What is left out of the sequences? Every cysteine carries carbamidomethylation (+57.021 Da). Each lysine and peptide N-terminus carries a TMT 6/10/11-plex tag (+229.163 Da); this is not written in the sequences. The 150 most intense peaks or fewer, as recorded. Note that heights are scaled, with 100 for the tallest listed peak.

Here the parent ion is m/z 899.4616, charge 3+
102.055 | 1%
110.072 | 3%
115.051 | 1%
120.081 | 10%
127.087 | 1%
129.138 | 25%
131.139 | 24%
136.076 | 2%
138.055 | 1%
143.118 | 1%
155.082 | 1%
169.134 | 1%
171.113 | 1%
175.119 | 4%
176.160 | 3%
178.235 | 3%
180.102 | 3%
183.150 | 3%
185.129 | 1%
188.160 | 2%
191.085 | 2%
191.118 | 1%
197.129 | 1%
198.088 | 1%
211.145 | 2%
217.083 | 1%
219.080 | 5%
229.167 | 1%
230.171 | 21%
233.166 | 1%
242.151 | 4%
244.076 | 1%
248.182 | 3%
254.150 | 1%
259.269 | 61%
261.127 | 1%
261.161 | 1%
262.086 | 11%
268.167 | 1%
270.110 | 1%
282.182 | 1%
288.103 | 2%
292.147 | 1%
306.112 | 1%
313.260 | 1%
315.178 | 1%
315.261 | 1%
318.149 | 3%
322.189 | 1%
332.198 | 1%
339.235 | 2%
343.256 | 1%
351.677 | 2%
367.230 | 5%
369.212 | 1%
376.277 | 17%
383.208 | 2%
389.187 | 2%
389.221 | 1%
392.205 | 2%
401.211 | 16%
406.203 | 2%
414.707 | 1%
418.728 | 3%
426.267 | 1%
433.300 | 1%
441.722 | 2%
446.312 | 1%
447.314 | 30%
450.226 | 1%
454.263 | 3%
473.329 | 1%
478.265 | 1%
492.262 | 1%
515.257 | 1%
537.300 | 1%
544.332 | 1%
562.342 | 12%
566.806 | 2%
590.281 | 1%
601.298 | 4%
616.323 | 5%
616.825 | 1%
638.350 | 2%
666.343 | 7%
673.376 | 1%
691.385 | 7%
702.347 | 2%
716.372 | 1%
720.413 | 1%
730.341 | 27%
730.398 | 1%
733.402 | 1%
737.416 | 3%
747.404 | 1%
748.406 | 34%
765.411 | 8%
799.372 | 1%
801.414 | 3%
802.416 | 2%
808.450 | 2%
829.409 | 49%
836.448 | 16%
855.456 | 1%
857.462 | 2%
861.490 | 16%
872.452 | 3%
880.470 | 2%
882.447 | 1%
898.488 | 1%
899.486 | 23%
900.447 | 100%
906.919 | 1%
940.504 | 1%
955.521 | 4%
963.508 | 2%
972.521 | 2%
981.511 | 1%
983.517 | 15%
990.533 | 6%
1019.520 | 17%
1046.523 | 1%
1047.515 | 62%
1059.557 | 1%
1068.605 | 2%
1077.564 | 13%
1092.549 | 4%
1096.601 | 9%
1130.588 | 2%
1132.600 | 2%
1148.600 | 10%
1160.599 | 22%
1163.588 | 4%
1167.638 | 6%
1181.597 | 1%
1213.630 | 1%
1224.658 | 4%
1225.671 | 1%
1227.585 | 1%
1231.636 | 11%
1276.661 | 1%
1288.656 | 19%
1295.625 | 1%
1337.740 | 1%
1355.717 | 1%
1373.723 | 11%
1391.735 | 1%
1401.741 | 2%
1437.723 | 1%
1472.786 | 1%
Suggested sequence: HSM[Oxidation]EVAFLAGLM[Oxidation]ASELGEDAK [0.99]
Mods: oxidation on M3 and oxidation on M12
Calculated monoisotopic mass: 2695.3603 Da
Bond coverage: 19 of 20
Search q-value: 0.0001
Species: Bacillus subtilis
Order not fixed by the main ion series: A6-F7
Labelled peaks:
y1: 376.277
y2: 447.314
y3: 562.342
y4: 691.385
y5: 748.406
y6: 861.490
y7: 990.533
y8: 1077.564
y9: 1148.600
b1: 367.230
b2: 454.263
b3: 601.298
b4: 730.341
b5: 829.409
b7: 1047.515
b8: 1160.599
b9: 1231.636
b9^2: 616.323
b10: 1288.656
b11: 1401.741
y3-H2O: 544.332
y4-H2O: 673.376
y5-H2O: 730.398
y7-H2O: 972.521
y8-H2O: 1059.557
y9-H2O: 1130.588
y13-CH4SO: 1472.786
b3-CH4SO: 537.300
b3-H2O^2: 292.147
b4-CH4SO: 666.343
b5-CH4SO: 765.411
b5-H2O^2: 406.203
b6-CH4SO: 836.448
b6-H2O^2: 441.722
b7-CH4SO: 983.517
b7-H2O^2: 515.257
b8-CH4SO: 1096.601
b9-CH4SO: 1167.638
b9-H2O: 1213.630
b10-CH4SO: 1224.658
b11-CH4SO: 1337.740
b13-H2O^2: 801.414
a1: 339.235
a2: 426.267
a4: 702.347
a7: 1019.520
a8: 1132.600
VA-CO internal: 143.118
VA internal: 171.113
LA internal: 185.129
M[Oxidation]A-CO internal: 191.085
SE internal: 217.083
M[Oxidation]A internal: 219.080
FL-CO internal: 233.166
LAG internal: 242.151
LM[Oxidation] internal: 261.127
FL internal: 261.161
M[Oxidation]AS-H2O internal: 288.103
M[Oxidation]AS internal: 306.112
GLM[Oxidation] internal: 318.149
AFL internal: 332.198
AGLM[Oxidation] internal: 389.187
FLAG internal: 389.221
E immonium: 102.055
H immonium: 110.072
F immonium: 120.081
whole tag: 230.171
reporter ion: 129.138
reporter ion: 131.139
b9^2 isotope: 616.825
b10-CH4SO isotope: 1225.671

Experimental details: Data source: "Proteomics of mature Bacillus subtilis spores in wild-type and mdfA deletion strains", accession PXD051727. Sample source (organism): Bacillus subtilis PY79. Sample details: strain: PY79; material: mature spores; extract: high pH reversed-phase peptide fraction; fraction: 3. Protein cleavage by trypsin. Acquisition instrument: Orbitrap Fusion.